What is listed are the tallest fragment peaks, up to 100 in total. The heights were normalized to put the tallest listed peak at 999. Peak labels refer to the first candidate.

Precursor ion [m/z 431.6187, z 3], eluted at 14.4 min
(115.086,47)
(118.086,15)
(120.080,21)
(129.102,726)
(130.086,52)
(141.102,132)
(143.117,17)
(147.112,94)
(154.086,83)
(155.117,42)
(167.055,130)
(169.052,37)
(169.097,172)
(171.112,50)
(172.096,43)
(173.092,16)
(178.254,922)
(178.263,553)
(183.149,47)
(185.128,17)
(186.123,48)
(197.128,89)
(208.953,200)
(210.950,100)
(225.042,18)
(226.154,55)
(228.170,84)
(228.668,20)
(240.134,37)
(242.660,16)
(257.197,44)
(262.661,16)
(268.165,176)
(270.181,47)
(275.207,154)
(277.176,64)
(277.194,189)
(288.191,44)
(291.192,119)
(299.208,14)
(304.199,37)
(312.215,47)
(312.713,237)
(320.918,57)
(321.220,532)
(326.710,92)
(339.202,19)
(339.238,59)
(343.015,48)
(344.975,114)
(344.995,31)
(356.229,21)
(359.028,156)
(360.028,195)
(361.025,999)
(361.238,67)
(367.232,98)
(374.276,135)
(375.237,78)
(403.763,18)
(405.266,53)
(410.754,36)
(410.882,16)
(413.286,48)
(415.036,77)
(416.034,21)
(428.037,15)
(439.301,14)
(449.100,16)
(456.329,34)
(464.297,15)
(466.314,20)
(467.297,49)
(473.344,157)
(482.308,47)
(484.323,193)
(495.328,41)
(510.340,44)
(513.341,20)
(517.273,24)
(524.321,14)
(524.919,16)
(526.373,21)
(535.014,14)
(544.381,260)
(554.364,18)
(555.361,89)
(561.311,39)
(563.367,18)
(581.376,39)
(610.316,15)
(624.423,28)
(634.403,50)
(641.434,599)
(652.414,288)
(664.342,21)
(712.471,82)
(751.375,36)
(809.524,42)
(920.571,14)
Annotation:
y1 +K	147.112
y2 +K	275.207
y3 +V	374.276
y4 +V	473.344
y5 +A	544.381
y6 +P	641.434
y6++	321.220
y7 +A	712.471
y8 +P	809.524
y8++	405.266
y11++ +KVA	554.364
b2 +GK	186.123
b4 +KV	413.286
b5 +A	484.323
b6 +P	581.376
b6++	291.192
b7 +A	652.414
b7++	326.710
b8++ +P	375.237
b9++ +A	410.754
y1-H2O	129.102
y1-NH3	130.086
y2-H2O	257.197
b2-NH3	169.097
b5-H2O	466.314
b5-NH3	467.297
b6-H2O	563.367
b7-H2O	634.403
a5	456.329
internal-APA	240.134
internal-VAP	268.165
internal-AVV	270.181
internal-KVA	299.208
internal-VAPA	339.202
internal-PAVV	367.232
internal-PAVVK	495.328
Peptide candidates:
* GKKVAPAPAVVKK, very high, 99%
PTMs: none
Elemental formula: C60H109N17O14
Calculated mass: 1291.8340 Da
Mass error: +0.2 ppm
Backbone bonds with an ion: 10 of 12
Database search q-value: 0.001
Source protein: Large ribosomal subunit protein eL8 (RPL7A, P62424)
Residues: 9-21
Observed mass: 1291.834 Da

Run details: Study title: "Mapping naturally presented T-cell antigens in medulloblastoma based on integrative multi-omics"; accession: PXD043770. The sample originates from Homo sapiens. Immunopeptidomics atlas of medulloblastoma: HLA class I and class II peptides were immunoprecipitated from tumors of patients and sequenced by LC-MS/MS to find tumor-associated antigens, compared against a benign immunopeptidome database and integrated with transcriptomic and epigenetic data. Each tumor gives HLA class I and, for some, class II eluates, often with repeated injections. The sample: material: brain tumor tissue; clinical group: medulloblastoma; extract: HLA class II immunoprecipitation (Tü39 and L243). Prep note: protease digestion skipped. Note that the data were acquired on Orbitrap Fusion Lumos with HCD fragmentation.